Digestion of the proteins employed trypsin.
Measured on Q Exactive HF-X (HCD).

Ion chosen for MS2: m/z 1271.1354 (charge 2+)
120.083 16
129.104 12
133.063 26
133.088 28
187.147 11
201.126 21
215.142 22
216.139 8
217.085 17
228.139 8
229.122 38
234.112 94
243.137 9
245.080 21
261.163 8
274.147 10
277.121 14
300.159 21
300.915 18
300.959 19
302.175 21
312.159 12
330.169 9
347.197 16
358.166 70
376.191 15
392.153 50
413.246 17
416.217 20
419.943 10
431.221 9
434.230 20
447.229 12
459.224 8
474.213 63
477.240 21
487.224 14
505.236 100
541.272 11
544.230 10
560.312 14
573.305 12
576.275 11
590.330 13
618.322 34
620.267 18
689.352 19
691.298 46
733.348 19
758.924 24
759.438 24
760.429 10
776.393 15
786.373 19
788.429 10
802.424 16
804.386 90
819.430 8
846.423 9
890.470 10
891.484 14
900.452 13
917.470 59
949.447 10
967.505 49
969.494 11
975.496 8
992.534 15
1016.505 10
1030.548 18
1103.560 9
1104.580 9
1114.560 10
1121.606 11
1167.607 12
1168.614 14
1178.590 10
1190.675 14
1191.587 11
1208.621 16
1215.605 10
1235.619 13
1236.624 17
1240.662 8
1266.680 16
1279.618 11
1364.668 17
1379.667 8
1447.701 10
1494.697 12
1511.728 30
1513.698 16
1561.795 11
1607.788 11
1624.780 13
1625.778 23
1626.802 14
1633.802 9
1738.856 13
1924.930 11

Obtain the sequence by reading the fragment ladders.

Precursor m/z = 1271.1354, charge = 2+, neutral mass = 2540.256 Da.

y ladder, read from the C-terminal end, beginning with water plus a proton (19.018):
y1 133.063: +114.045 = N
y2 234.112: +101.049 = T
y3 347.197: +113.085 = L/I
y4 434.230: +87.033 = S
y 891.484: +457.254 = a stretch that the mass alone does not identify
y 992.534: +101.050 = T
y 1235.619: +243.085 = tentatively D + Q, or E + N, or G + W, order unknown
y 1364.668: +129.049 = E
y 1624.780: +260.112 = tentatively L/I + M(+15.99), or P + Y, order unknown
From the last y ion to the whole peptide (MH+): 916.48 = a stretch that the mass alone does not identify

b-ion ladder, read starting at the N-terminus, from a single proton (1.007):
b2 229.122: +228.115 = tentatively D + L/I, or E + V, order unknown
b3 358.166: +129.044 = E
b4 505.236: +147.070 = F
b5 618.322: +113.086 = L/I
b6 733.348: +115.026 = D
b7 804.386: +71.038 = A
b8 917.470: +113.084 = L/I
b9 1030.548: +113.078 = L/I

b 1030.548 plus y 1364.668 differs from the neutral mass plus two protons by 147.05 = M(+15.99)

These steps get as far as <228.115>EFLDALLM[Oxidation]E<243.085>T<457.254>SLTN, leaving the gaps open. Each L may be isoleucine.

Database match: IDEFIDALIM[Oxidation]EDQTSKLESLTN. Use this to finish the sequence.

The gap of 228.115 is ID, calculated 228.111.
The gap of 243.085 is DQ, calculated 243.086.
The gap of 457.254 is SKLE, calculated 457.254.
Peptide mass: 2540.220 Da (calculated).

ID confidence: 0.99
Ions assigned:
- 120.08: imm F
- 133.06: y1
- 187.15: internal LT-CO
- 201.13: a2
- 215.14: internal LT
- 217.09: y2-NH3
- 229.12: b2
- 234.11: y2
- 243.14: internal LE
- 245.08: internal DE
- 261.16: internal FI
- 277.12: internal EF
- 300.16: internal IDA
- 302.18: internal SLT
- 330.17: a3
- 347.20: y3
- 358.17: b3
- 376.19: internal FID
- 413.25: internal IDAL
- 416.22: y4-H2O
- 431.22: internal ESLT
- 434.23: y4
- 447.23: internal FIDA
- 477.24: a4
- 487.22: b4-H2O
- 505.24: b4
- 618.32: b5
- 733.35: b6
- 776.39: a7
- 786.37: b7-H2O
- 804.39: b7
- 891.48: y8
- 917.47: b8
- 975.50: y9-NH3
- 992.53: y9
- 1030.55: b9
- 1103.56: y10-NH3
- 1235.62: y11
- 1236.62: y11 isotope
- 1364.67: y12
- 1447.70: y13-CH4SO
- 1494.70: y13-NH3
- 1511.73: y13
- 1607.79: y14-NH3
- 1624.78: y14
- 1625.78: y14 isotope